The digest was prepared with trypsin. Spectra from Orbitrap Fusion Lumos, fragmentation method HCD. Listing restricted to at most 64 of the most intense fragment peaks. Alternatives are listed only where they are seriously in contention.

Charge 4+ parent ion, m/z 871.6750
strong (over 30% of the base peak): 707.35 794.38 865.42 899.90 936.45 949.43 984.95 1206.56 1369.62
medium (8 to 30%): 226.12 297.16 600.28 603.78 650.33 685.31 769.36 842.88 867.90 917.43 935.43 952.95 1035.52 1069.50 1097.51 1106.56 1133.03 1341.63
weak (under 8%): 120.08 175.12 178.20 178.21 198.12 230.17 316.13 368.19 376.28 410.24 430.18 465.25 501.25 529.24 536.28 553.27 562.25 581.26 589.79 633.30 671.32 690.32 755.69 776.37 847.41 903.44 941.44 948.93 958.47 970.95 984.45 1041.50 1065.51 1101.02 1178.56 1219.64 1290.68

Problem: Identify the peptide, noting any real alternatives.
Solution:
#1 [TMT6plex]-FC[Carbamidomethyl]QEFQHYPAM[Oxidation]GGVAPQALAVAASGPGSSFR - 0.99

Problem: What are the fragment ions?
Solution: 175.12 y1; 553.27 y5; 650.33 y6; 707.35 y7; 865.42 y9; 936.45 y10; 1035.52 y11; 1106.56 y12; 1219.64 y13; 1290.68 y14; 794.38 b4; 941.44 b5; 1069.50 b6; 1206.56 b7; 603.78 b7²⁺; 1369.62 b8; 685.31 b8²⁺; 769.36 b10²⁺; 842.88 b11²⁺; 899.90 b13²⁺; 949.43 b14²⁺; 984.95 b15²⁺; 1097.51 b17²⁺; 1133.03 b18²⁺; 633.30 y6-NH3; 690.32 y7-NH3; 847.41 y9-H2O; 1041.50 a6; 1178.56 a7; 1341.63 a8; 198.12 int. PQ-CO; 226.12 int. PQ; 297.16 int. APQ; 316.13 int. PAM[Oxidation]; 368.19 int. APQA; 410.24 int. PQAL; 430.18 int. PAM[Oxidation]GG; 529.24 int. PAM[Oxidation]GGV; 120.08 imm F; 230.17 whole tag